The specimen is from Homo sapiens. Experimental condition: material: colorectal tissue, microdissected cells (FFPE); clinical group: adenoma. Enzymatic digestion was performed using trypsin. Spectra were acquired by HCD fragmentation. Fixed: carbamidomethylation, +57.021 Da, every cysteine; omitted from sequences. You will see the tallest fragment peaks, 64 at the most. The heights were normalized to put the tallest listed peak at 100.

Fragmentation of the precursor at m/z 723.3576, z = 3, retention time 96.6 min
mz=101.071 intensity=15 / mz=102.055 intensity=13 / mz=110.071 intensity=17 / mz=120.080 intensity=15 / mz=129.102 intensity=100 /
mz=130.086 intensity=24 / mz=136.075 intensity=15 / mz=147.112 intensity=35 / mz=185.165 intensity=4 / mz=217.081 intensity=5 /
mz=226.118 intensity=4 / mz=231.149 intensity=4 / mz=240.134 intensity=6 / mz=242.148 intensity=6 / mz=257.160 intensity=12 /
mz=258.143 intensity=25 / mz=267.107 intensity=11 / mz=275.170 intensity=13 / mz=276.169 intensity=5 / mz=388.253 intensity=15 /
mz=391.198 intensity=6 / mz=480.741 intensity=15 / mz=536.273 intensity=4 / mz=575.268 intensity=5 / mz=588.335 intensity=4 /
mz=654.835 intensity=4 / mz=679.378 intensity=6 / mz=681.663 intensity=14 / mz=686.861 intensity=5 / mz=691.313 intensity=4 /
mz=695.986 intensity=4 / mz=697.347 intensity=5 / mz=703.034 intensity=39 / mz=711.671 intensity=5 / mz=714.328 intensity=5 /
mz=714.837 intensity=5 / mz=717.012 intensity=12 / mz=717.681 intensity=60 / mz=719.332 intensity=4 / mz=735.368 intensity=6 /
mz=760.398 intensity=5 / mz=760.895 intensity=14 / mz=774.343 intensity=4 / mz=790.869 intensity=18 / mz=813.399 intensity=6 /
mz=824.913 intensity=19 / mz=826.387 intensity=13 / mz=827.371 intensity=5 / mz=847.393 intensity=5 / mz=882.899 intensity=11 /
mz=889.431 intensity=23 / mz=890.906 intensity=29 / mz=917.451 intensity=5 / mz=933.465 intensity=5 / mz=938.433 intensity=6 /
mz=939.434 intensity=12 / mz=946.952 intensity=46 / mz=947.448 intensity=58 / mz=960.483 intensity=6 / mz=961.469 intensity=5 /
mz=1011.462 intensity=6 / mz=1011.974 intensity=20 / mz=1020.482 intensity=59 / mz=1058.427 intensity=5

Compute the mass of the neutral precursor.
It comes to 2167.051 Da, via (m/z − 1.00728) × 3.

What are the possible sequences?
KFDEEFTARQEAQAELQK [99%]

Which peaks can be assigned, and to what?
129.10 y1-H2O, 717.68 precursor-NH3^3, 1020.48 y17^2, 947.45 b16^2, 946.95 y16^2, 147.11 y1, 890.91 b15^2, 258.14 y2-NH3, 130.09 y1-NH3, 889.43 y15^2, 1011.97 y17-NH3^2, 824.91 y14^2, 790.87 b13^2, 101.07 imm Q, 120.08 imm F, 388.25 y3, 275.17 y2, 102.06 imm E, 826.39 b14^2, 257.16 y2-H2O, 391.20 b3, 938.43 b16-H2O^2, 242.15 int(LQ), 276.17 b2, 760.40 y13^2, 686.86 y12^2, 691.31 b11^2, 588.34 y5

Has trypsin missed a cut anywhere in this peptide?
Cleavage was missed after K1 and R9, for a total of 2.